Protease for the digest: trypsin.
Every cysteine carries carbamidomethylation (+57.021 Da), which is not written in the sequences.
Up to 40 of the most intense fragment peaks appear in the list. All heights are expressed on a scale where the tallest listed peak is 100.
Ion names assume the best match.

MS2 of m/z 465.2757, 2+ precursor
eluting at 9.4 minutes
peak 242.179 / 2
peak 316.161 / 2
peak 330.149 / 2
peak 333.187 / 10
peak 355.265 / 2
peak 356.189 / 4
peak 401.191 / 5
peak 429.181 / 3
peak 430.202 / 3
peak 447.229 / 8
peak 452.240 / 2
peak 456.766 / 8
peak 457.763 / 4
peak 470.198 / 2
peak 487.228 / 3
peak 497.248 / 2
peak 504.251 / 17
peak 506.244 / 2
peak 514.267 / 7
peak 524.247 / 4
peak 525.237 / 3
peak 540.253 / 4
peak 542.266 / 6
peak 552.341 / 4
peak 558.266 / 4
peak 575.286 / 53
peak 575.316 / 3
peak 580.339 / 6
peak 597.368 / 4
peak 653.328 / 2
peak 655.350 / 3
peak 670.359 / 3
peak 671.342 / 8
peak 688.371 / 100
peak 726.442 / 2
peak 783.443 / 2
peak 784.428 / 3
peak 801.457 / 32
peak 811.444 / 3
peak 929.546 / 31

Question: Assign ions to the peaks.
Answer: 242.18 b2+, 316.16 y2-NH3+, 333.19 y2+, 355.27 b3+, 356.19 int IAGN, 429.18 int AGNW, 430.20 y3-NH3+, 447.23 y3+, 456.77 precursor-NH3++, 487.23 y4-NH3+, 504.25 y4+, 558.27 y5-NH3+, 575.29 y5+, 580.34 b6-NH3+, 597.37 b6+, 671.34 y6-NH3+, 688.37 y6+, 783.44 b7+, 784.43 y7-NH3+, 801.46 y7+, 929.55 precursor+

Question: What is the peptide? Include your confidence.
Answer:
- KIIAGNWK (0.99)